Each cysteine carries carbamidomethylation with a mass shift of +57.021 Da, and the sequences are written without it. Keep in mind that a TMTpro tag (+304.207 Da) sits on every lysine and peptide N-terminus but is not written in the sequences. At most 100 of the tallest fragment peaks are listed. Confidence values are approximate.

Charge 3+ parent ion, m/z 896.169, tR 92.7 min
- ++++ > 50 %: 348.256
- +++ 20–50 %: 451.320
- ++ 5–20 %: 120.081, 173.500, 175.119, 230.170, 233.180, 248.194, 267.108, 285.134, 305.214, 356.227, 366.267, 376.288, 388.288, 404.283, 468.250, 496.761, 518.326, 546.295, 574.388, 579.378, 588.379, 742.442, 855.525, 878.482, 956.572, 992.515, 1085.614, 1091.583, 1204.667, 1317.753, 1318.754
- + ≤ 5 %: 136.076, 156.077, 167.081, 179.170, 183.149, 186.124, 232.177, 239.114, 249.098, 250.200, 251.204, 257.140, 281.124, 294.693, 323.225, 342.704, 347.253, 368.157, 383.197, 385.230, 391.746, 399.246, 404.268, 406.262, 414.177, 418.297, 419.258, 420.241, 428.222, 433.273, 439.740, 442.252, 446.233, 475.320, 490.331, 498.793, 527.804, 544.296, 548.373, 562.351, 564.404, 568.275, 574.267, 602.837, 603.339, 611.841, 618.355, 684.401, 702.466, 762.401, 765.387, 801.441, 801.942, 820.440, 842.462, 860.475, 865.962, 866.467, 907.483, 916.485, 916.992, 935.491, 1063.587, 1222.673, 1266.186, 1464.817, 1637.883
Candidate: VNSCIGGVILFHETLYQK
Confidence: 0.99
Theoretical neutral mass: 2685.4809 Da | Matched intensity: 41% | Precursor neutral mass: 2685.485 Da | Order not shown by the fragments: S3-C4, I5-G6
Peak assignments: {"imm. F": 120.081, "imm. Y": 136.076, "cleaved tag": 305.214, "internal HET": 368.157, "a(1)": 376.288, "b(1)": 404.283, "internal FHE": 414.177, "y(1)": 451.320, "a(2)": 490.331, "b(2)": 518.326, "y(2)-NH3": 562.351, "y(2)": 579.378, "y(7)-H2O²⁺": 602.837, "y(7)-H2O²⁺ isotope": 603.339, "y(7)²⁺": 611.841, "y(3)": 742.442, "b(4)": 765.387, "b(12)²⁺": 801.441, "b(12)²⁺ isotope": 801.942, "y(4)": 855.525, "b(13)²⁺": 865.962, "b(13)²⁺ isotope": 866.467, "b(14)-H2O²⁺": 907.483, "b(14)²⁺": 916.485, "b(14)²⁺ isotope": 916.992, "b(6)": 935.491, "y(5)": 956.572, "b(7)": 992.515, "a(8)": 1063.587, "y(6)": 1085.614, "b(8)": 1091.583, "b(9)": 1204.667, "y(7)": 1222.673, "b(10)": 1317.753, "b(10) isotope": 1318.754, "b(11)": 1464.817}

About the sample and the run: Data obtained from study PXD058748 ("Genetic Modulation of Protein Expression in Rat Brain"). Species: Rattus norvegicus. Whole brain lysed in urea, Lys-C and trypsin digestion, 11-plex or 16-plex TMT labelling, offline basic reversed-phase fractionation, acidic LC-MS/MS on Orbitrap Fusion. Conditions of this sample: material: whole brain. The proteins were cleaved with trypsin. Instrument and fragmentation method: Orbitrap Fusion, HCD.